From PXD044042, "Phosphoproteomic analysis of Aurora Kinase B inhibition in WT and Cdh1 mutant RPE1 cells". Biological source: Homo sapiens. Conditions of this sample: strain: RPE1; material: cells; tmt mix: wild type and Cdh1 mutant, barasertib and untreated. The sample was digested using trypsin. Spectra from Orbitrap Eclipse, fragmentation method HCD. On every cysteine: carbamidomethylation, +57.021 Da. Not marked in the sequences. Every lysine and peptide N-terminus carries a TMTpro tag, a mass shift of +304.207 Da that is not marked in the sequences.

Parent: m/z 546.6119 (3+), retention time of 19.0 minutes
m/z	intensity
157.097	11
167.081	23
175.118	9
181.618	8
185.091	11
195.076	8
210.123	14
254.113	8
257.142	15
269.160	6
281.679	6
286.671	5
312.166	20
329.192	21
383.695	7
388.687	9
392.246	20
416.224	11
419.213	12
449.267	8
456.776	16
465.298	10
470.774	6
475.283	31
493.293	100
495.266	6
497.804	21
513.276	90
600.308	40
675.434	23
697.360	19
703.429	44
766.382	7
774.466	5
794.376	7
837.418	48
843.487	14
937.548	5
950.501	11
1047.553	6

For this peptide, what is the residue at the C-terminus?
R = arginine.

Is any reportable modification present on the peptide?
Yes. Modification list: phosphorylation on S6.

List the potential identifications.
STPLAS[+79.9663]PSPSPGR [99%]

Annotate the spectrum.
mz,ion
157.10,internal PS-CO
167.08,internal PS-H2O
175.12,y1
185.09,internal PS
257.14,y5^2+
312.17,y3-NH3
329.19,y3
383.70,y8-H3PO4^2+
392.25,b1
416.22,y4
419.21,y9-H3PO4^2+
465.30,a2
475.28,b2-H2O
493.29,b2
495.27,y5-H2O
513.28,y5
600.31,y6
675.43,a4
697.36,y7
703.43,b4
766.38,y8-H3PO4
774.47,b5
837.42,y9-H3PO4
843.49,b6-H3PO4
950.50,y10-H3PO4
1047.55,y11-H3PO4